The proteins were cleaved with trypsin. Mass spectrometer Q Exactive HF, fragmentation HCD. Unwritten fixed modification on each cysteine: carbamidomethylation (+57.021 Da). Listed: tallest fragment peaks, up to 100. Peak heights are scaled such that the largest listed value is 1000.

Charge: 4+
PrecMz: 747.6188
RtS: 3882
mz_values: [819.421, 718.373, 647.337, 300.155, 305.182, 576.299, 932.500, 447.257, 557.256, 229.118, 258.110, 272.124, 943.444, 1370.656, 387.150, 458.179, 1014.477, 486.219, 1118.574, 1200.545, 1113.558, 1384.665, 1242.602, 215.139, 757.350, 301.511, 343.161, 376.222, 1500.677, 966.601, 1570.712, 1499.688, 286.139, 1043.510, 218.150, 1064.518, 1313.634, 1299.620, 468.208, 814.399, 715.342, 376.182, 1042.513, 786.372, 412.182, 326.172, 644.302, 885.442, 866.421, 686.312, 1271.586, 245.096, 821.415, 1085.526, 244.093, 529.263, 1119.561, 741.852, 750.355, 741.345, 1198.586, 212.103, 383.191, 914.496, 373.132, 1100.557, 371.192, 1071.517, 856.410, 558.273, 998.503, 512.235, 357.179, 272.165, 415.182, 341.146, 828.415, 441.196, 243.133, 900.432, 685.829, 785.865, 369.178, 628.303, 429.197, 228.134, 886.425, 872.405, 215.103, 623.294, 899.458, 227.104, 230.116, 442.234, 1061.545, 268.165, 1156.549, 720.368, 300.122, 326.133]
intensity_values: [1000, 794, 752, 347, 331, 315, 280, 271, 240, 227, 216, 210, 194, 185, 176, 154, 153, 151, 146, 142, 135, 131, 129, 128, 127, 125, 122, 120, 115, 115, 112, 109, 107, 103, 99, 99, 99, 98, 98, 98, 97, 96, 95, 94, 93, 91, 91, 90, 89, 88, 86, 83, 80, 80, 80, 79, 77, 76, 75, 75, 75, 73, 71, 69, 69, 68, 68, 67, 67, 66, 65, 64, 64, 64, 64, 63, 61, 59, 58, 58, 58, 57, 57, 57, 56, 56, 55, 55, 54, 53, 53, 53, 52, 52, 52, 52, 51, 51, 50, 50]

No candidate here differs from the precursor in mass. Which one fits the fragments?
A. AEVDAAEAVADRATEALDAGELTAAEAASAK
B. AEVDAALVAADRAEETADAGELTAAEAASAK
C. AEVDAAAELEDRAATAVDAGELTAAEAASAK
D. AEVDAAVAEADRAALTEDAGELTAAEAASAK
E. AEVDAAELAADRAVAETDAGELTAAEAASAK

Best fit: A

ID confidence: 99%
Peak assignments:
  218.150 y2
  305.182 y3
  376.222 y4
  447.257 y5
  576.299 y6
  647.337 y7
  718.373 y8
  819.421 y9
  932.500 y10
  1061.545 y11
  1118.574 y12
  300.155 b3
  415.182 b4
  486.219 b5
  557.256 b6
  856.410 b9
  1198.586 b12
  1370.656 b14
  685.829 b14(2+)
  1499.688 b15
  750.355 b15(2+)
  1570.712 b16
  785.865 b16(2+)
  914.496 y10-H2O
  1100.557 y12-H2O
  644.302 y14-NH3(2+)
  886.425 y19-H2O(2+)
  1242.602 y26-H2O(2+)
  468.208 b5-H2O
  741.345 b15-H2O(2+)
  741.852 b15-NH3(2+)
  272.165 a3
  529.263 a6
  828.415 a9
  212.103 internal AAS-H2O
  215.103 internal VD
  215.139 internal LT
  229.118 internal EV
  230.116 internal AAS
  243.133 internal EL
  244.093 internal DAG
  258.110 internal DAA
  272.124 internal AAE
  286.139 internal VDA
  343.161 internal AAEA
  357.179 internal VDAA
  371.192 internal AEAV
  373.132 internal DAGE
  387.150 internal DAAE
  429.197 internal EALD
  786.372 b16(2+) isotope